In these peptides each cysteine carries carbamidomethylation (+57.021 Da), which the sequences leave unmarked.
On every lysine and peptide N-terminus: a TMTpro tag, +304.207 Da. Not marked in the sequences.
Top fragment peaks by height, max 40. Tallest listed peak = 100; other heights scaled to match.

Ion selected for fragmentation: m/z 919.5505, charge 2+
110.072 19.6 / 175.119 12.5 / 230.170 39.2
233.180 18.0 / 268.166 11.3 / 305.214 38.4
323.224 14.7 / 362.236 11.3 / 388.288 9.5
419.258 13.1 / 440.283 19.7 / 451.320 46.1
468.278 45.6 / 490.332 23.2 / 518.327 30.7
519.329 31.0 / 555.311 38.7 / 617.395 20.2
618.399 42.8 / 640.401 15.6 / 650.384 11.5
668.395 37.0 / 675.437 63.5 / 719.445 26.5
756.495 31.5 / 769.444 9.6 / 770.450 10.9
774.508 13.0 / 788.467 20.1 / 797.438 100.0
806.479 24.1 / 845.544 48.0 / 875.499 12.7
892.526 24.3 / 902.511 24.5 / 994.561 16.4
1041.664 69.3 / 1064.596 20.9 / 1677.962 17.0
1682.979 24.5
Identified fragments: 451.320 -> y1 | 675.437 -> y3 | 774.508 -> y4 | 845.544 -> y5 | 1041.664 -> y7 | 468.278 -> b1 | 555.311 -> b2 | 668.395 -> b3 | 797.438 -> b4 | 1064.596 -> b7 | 756.495 -> y4-H2O | 650.384 -> b3-H2O | 440.283 -> a1 | 640.401 -> a3 | 769.444 -> a4 | 268.166 -> int PVA | 305.214 -> cleaved tag
Peptide call: YSLEPVAVE(-h2o)LK, probability 90%
Mods: dehydration on E9; Elemental formula: C74[13C]14H142N14[15N]4O23; Mass error: +1.0 ppm; Bonds covered: 8 of 10; Protein match: Phosphoglycerate kinase 1 (PGK1, P00558); Position in protein: 76-86; Measured neutral mass: 1837.086 Da; Stretches of unproven order: P5-V6, E9-L10

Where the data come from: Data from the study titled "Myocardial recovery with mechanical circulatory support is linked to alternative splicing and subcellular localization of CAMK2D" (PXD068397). Source organism: Homo sapiens. The protein sample was treated with trypsin for digestion. Instrument for these spectra: Q Exactive HF-X. Fragment m/z values are singly charged equivalents where a charge could be assigned, and as recorded otherwise.